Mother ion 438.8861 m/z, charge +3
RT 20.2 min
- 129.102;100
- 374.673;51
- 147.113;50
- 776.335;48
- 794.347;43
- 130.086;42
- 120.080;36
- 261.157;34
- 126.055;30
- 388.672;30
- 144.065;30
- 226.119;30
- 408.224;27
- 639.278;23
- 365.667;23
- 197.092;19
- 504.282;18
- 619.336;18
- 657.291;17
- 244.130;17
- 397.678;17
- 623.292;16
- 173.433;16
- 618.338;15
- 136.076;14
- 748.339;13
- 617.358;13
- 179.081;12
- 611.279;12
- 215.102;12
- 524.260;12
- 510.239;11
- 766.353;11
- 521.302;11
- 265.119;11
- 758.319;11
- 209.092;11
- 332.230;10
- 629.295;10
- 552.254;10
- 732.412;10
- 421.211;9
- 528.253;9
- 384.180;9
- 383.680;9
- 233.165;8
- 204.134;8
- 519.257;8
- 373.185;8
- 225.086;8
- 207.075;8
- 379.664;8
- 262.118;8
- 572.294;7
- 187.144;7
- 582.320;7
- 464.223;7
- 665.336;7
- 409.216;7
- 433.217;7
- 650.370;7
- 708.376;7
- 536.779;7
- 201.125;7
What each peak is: F immonium at 120.080, y1-H2O at 129.102, y1-NH3 at 130.086, a1 at 144.065, y1 at 147.113, a2 at 215.102, b2-H2O at 225.086, y2-NH3 at 244.130, y2 at 261.157, int(FN) at 262.118, b6-H2O++ at 388.672, b6++ at 397.678, y3 at 408.224, p-NH3+++ at 433.217, y4-NH3 at 504.282, b4-H2O at 510.239, y4 at 521.302, y8++ at 536.779, int(EREH) at 552.254, y9++ at 572.294, b5-H2O at 639.278, b5 at 657.291, a6 at 766.353, b6-H2O at 776.335, b6 at 794.347
Best candidate: (+42.01)-EAEREHIFNK (confidence 0.90)
PTMs: acetylation on the N-terminus
Share of listed intensity explained: 56%
Bond coverage: 7 of 9
Protein match: Transcription termination/antitermination protein NusA (nusA, D5RDJ3)
Protein positions: 126-135
Species: Fusobacterium nucleatum
Residues whose order the peaks leave open: E3-E5

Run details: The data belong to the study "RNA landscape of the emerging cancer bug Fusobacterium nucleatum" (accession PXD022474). The sample was taken from Fusobacterium nucleatum subsp. nucleatum ATCC 23726. Recorded for this sample: strain: ATCC 23726. Digestion protease: trypsin. Spectra from Orbitrap Fusion, fragmentation method HCD.